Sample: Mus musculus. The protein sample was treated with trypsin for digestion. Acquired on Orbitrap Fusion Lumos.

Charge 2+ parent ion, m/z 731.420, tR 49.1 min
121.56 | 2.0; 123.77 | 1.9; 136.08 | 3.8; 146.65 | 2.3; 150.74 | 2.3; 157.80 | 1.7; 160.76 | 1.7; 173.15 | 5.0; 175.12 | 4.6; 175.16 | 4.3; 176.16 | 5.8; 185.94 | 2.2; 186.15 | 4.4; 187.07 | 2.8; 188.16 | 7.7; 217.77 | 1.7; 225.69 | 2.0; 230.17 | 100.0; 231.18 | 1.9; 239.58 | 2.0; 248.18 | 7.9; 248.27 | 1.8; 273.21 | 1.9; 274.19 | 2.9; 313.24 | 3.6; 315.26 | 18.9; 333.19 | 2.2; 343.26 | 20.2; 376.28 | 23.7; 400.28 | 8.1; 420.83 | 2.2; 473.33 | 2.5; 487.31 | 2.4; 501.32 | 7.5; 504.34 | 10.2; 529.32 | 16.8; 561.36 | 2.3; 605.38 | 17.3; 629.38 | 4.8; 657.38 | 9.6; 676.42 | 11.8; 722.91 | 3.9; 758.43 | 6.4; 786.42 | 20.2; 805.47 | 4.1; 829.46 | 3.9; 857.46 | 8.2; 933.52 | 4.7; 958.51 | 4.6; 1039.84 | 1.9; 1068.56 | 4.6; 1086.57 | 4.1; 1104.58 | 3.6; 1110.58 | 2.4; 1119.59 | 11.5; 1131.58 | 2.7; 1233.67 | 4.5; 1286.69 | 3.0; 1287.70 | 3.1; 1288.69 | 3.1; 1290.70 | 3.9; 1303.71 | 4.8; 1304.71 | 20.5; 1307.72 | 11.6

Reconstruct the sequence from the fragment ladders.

For the precursor at m/z 731.420 in charge state 2+, the neutral mass is 1460.825 Da.

Stepping through the y ions from the C-terminus, beginning from water plus a proton (19.018):
y1 376.28: +357.26 = K(+229.16)
y2 504.34: +128.06 = Q
y3 605.38: +101.04 = T
y4 676.42: +71.04 = A
y5 805.47: +129.05 = E
y6 933.52: +128.05 = Q
y(n) 1119.59: +186.07 = a gap, perhaps W, or A + D, or E + G
From the end of the y ladder to the whole peptide (MH+): 342.24 = L/I with the terminal +229.16

b ladder as read from the N-terminus, with a proton (1.007) as the base:
b1 343.26: +342.25 = L/I with the terminal +229.16
b2 400.28: +57.02 = G
b3 529.32: +129.04 = E
b4 657.38: +128.06 = Q
b5 786.42: +129.04 = E
b6 857.46: +71.04 = A
b7 958.51: +101.05 = T
b8 1086.57: +128.06 = Q
What remains between the final b ion and the whole peptide (MH+, less water)? 357.25 = K(+229.16)

The peptide (+229.16)-LGEQEATQK(+229.16) is the match, with a theoretical mass of 1460.824 Da. Caveat: nothing in these steps tells L from I.

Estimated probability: 0.99
Fragment assignments:
187.07: internal GE
230.17: whole tag
315.26: a1
343.26: b1
376.28: y1
400.28: b2
487.31: y2-17
501.32: a3
504.34: y2
529.32: b3
605.38: y3
629.38: a4
657.38: b4
676.42: y4
722.91: precursor-17^2
758.43: a5
786.42: b5
805.47: y5
829.46: a6
857.46: b6
933.52: y6
958.51: b7
1068.56: b8-18
1086.57: b8
1119.59: y8